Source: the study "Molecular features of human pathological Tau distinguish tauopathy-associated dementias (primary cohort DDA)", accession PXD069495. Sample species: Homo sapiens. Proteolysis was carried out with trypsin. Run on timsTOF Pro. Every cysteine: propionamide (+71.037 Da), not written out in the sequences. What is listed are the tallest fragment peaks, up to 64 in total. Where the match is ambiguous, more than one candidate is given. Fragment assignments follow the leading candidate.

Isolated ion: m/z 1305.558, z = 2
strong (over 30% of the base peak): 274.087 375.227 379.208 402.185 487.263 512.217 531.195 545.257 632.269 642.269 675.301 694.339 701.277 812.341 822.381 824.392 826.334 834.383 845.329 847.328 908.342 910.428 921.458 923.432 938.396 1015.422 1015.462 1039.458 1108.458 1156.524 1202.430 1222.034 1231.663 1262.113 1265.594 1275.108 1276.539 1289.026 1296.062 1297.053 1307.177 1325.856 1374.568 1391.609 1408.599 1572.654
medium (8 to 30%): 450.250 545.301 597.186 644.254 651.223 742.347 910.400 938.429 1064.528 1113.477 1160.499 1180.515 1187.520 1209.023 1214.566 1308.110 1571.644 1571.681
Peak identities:
- 375.227: y(3) +VEK
- 822.381: y(7)
- 921.458: y(8) +V
- 1408.599: y(13)
- 1571.681: y(14) +Y
- 402.185: b(3) +VCQ
- 938.396: b(7)
- 1039.458: b(8) +T
- 1374.568: b(11) +YGD
- 1160.499: y(20)-NH3++
- 644.254: b(5)-H2O
- 1297.053: precursor-NH3++
Likeliest peptide: VCQEMYLTYGDGEEVGGM(+15.99)WVEK (90%)
Formula: C113H168N26O39S3
Calculated monoisotopic mass: 2609.1124 Da
Share of listed intensity explained: 22%
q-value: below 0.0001
From protein: Cytoplasmic dynein 1 heavy chain 1 (DYNC1H1, Q14204)
Residues: 2185-2206
Taxon: Homo sapiens
Precursor neutral mass: 2609.101 Da
Order not shown by the fragments: V1-Q3, E4-L7, G10-D11, G12-E14, G16-W19, V20-K22